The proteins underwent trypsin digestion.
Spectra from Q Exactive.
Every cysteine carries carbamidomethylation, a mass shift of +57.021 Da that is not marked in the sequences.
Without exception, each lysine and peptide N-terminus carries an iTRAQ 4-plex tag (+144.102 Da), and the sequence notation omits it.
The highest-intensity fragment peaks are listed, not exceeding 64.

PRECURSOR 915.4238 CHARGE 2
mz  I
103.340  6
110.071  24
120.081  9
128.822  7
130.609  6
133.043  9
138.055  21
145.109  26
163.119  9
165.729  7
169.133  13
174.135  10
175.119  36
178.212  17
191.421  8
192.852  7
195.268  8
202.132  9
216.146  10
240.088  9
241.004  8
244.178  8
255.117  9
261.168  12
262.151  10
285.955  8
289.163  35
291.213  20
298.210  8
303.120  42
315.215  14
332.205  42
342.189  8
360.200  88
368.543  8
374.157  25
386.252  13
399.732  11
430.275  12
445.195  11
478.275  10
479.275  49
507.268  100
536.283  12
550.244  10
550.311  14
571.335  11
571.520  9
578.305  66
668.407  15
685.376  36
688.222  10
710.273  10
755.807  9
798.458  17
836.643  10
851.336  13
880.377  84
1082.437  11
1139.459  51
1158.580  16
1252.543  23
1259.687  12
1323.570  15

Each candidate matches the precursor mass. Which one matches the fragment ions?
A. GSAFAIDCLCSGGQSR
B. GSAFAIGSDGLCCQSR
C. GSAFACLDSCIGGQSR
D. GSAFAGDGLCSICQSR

Result: B, GSAFAIGSDGLCCQSR. Count of matched b and y ions: 10 for A, 14 for B, 9 for C and 10 for D.

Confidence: confident
Annotation:
y1	175.119
y2	262.151
y4	550.244
y5	710.273
y7	880.377
y9	1082.437
y10	1139.459
y11	1252.543
y12	1323.570
b1	202.132
b2	289.163
b3	360.200
b4	507.268
b5	578.305
b3-H2O	342.189
a1	174.135
a2	261.168
a3	332.205
a4	479.275
a5	550.311
Imm-F	120.081
Imm-C(cam)	133.043
whole tag	145.109